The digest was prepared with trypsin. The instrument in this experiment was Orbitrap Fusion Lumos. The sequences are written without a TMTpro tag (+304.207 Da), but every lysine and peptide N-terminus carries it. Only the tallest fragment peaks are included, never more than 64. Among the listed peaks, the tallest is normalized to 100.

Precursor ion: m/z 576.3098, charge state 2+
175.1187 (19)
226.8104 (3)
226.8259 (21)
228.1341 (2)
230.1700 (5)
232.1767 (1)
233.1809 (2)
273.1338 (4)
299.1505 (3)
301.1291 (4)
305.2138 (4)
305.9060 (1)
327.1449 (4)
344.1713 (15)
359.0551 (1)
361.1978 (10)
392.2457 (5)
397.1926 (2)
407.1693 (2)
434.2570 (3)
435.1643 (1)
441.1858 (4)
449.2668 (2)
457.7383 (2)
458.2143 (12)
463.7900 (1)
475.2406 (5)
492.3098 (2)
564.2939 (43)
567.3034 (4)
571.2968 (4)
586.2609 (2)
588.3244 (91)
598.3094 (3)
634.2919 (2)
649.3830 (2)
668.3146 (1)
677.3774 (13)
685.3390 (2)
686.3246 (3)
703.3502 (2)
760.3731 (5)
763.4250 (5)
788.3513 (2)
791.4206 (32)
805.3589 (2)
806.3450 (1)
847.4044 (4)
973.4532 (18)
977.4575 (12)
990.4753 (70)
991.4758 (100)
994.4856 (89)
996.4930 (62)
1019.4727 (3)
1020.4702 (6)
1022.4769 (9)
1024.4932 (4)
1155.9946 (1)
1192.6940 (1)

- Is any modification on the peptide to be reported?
  No reportable modification.

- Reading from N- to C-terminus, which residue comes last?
  R, that is, arginine.

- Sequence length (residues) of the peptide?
  7 residues long.

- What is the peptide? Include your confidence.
  SGDLNWR (confidence 99%)

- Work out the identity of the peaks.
    175.1187 y1
  361.1978 y2
  475.2406 y3
  588.3244 y4
  703.3502 y5
  760.3731 y6
  392.2457 b1
  449.2668 b2
  564.2939 b3
  677.3774 b4
  791.4206 b5
  344.1713 y2-NH3
  458.2143 y3-NH3
  571.2968 y4-NH3
  685.3390 y5-H2O
  686.3246 y5-NH3
  649.3830 a4
  763.4250 a5
  567.3034 parent-H2O 2+
  305.2138 whole tag